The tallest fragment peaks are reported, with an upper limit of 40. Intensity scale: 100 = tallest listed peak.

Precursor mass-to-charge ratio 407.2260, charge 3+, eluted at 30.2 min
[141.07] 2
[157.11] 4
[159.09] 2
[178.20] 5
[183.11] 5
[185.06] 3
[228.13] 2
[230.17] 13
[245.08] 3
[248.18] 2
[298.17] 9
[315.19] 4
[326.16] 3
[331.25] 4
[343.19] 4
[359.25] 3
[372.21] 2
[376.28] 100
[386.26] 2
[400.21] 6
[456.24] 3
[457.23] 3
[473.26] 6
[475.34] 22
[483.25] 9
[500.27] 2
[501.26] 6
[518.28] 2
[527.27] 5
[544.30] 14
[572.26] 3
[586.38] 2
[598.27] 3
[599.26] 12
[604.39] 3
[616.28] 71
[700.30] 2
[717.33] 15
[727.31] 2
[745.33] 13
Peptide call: RWGTDEVK(tmt), 0.99
Formula: C51[13C]4H87N14[15N]O16
Mass error: +0.2 ppm
Bonds covered: 6 of 7
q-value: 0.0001
Organism: Mus musculus
Residues whose order the peaks leave open: R1-W2
Marked peaks: 376.28 y1, 475.34 y2, 604.39 y3, 343.19 b2, 400.21 b3, 501.26 b4, 616.28 b5, 745.33 b6, 359.25 y1-NH3, 586.38 y3-H2O, 326.16 b2-NH3, 483.25 b4-H2O, 598.27 b5-H2O, 599.26 b5-NH3, 727.31 b6-H2O, 315.19 a2, 372.21 a3, 473.26 a4, 717.33 a6, 245.08 internal DE, 159.09 Imm-W, 230.17 cleaved tag

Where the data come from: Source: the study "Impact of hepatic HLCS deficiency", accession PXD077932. The sample was obtained from Mus musculus. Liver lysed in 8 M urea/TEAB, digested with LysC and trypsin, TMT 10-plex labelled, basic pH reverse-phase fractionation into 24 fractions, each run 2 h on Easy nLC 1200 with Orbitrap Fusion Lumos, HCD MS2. Sample details: run type: fraction series; material: liver; genotype: Hlcs floxed; time: 24 h fasted; tmt mix: eGFP-injected control and iCre-injected Hlcs liver knockout; fraction: 10. Cleaved with trypsin. The instrument was Orbitrap Fusion Lumos, and the fragmentation method was HCD.